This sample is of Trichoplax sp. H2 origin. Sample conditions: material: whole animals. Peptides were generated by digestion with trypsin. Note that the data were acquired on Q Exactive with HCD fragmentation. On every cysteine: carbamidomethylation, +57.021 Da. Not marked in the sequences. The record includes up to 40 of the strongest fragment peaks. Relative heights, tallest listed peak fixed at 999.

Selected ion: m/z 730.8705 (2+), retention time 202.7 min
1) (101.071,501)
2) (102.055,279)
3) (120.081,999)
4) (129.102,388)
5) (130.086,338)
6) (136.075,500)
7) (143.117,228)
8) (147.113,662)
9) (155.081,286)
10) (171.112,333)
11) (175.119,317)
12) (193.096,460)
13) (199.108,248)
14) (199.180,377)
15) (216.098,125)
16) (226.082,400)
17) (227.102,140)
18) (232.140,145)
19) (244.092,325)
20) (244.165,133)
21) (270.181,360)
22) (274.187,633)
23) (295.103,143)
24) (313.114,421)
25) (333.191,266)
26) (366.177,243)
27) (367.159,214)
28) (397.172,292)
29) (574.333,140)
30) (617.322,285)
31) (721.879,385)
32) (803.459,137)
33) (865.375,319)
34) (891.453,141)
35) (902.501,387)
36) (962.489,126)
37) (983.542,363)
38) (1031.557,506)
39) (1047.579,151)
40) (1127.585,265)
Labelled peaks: 147.113 is y1 | 333.191 is y2 | 574.333 is y4 | 902.501 is y7 | 1031.557 is y8 | 244.092 is b2 | 129.102 is y1-H2O | 130.086 is y1-NH3 | 226.082 is b2-H2O | 313.114 is b3-H2O | 102.055 is a1 | 216.098 is a2 | 101.071 is imm Q
Peptide call: ENSVETNLQLWK (almost certain, 99%)
Elemental formula: C64H101N17O22; Monoisotopic mass: 1459.7307 Da; Matched intensity: 37%; Backbone bonds with an ion: 6 of 11; Measured neutral mass: 1459.726 Da